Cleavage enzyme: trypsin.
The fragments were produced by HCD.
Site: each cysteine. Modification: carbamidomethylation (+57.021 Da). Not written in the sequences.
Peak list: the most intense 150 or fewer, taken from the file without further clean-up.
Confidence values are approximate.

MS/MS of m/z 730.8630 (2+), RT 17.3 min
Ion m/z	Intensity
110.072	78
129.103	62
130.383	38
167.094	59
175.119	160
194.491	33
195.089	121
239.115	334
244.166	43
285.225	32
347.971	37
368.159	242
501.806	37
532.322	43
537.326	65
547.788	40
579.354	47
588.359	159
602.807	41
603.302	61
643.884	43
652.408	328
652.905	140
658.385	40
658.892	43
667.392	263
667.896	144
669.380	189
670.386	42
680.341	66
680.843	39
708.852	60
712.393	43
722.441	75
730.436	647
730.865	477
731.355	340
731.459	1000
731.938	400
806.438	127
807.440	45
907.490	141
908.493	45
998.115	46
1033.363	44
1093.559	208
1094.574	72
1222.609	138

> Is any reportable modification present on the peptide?
No.

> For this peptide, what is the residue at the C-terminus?
R, that is, arginine.

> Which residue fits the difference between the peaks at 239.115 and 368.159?
The gap is 129.044, which matches glutamate (E), residue mass 129.043.

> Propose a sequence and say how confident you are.
THEWTHHQTKR, probability 99%

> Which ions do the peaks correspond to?
110.072 H immonium; 175.119 y1; 239.115 b2; 368.159 b3; 532.322 y4; 602.807 y9-H2O++; 603.302 y9-NH3++; 669.380 y5; 670.386 y5 isotope; 680.341 y10++; 680.843 y10++ isotope; 730.865 precursor++; 806.438 y6; 807.440 y6 isotope; 907.490 y7; 908.493 y7 isotope; 1093.559 y8; 1222.609 y9

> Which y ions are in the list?
y1, y4, y5, y6, y7, y8, y9 and y10.